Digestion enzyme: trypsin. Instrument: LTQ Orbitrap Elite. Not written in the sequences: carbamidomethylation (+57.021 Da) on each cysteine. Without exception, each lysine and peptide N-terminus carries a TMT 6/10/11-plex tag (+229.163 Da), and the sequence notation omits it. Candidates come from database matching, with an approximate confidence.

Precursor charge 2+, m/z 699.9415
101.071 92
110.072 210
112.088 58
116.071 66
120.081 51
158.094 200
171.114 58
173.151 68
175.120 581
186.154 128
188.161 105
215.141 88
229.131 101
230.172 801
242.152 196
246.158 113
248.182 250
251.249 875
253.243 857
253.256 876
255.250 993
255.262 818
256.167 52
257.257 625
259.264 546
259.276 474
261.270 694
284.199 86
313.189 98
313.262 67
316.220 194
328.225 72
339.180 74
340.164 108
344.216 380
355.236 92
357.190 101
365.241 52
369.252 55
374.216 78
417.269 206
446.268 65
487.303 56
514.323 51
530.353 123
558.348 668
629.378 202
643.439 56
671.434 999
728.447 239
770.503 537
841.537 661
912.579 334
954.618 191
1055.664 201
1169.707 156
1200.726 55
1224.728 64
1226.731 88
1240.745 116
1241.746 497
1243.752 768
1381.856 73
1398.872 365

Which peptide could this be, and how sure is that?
{"NTLLVAALQAR": "99%"}

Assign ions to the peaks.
{"175.12": "y1", "246.16": "y2", "374.22": "y3", "487.30": "y4", "629.38": "y6", "728.45": "y7", "954.62": "y9", "1055.66": "y10", "344.22": "b1", "558.35": "b3", "671.43": "b4", "770.50": "b5", "841.54": "b6", "912.58": "b7", "158.09": "y1-17", "229.13": "y2-17", "357.19": "y3-17", "316.22": "a1", "417.27": "a2", "530.35": "a3", "643.44": "a4", "1398.87": "p", "242.15": "internal-VAA", "256.17": "internal-AAL", "284.20": "internal-LVA", "313.19": "internal-ALQ", "328.23": "internal-TLL", "355.24": "internal-LVAA", "101.07": "immonium Q", "112.09": "immonium R-17", "230.17": "cleaved tag"}

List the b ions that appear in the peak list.
b1, b3, b4, b5, b6 and b7.

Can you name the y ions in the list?
y1, y2, y3, y4, y6, y7, y9 and y10.

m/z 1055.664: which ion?
You are looking at y10 at m/z 1055.664, which corresponds to the last 10 residues (TLLVAALQAR), charge 1+.

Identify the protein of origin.
Dolichyl-diphosphooligosaccharide--protein glycosyltransferase 48 kDa subunit (MGAL_10B064846, A0A8B6EYM9), residues 220 to 230 (other genes whose proteins hold it: 1).